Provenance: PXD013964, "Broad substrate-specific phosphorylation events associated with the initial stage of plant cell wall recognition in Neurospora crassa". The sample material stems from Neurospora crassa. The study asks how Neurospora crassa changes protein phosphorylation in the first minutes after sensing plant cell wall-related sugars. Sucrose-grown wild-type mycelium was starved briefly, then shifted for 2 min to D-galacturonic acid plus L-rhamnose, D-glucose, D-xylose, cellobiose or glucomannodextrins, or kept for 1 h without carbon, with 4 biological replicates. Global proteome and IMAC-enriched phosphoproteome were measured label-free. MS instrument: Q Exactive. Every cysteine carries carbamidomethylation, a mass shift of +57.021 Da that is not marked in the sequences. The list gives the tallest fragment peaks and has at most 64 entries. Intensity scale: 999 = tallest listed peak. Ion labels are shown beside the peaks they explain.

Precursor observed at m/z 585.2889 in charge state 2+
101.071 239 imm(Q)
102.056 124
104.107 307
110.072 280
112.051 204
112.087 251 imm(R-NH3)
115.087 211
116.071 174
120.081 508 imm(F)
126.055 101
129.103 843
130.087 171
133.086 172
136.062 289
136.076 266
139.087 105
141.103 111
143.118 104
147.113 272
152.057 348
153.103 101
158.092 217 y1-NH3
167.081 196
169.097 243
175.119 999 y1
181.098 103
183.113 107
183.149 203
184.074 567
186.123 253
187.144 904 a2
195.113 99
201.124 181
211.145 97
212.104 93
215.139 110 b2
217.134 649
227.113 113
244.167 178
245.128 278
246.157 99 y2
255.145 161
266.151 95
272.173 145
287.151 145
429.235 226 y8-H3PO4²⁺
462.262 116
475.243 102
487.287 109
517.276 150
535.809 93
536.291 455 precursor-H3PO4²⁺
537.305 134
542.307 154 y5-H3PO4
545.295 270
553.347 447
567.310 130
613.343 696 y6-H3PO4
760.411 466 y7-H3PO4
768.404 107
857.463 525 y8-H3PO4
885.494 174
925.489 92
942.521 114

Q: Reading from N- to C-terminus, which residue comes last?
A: R, that is, arginine.

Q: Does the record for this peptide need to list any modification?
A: Yes. The peptide carries the following: phosphorylation on S6.

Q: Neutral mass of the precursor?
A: M = (m/z − 1.00728) × 2 = 1168.563 Da.

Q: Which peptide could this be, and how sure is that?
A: TIPFAS[Phospho]QVAR
Conf.: 0.99

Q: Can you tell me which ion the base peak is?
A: It is y1 at m/z 175.119: the last residue (R), charge 1+.

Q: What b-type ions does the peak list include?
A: b2.

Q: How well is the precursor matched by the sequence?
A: theoretical_mz=585.2894; error=-0.8 ppm.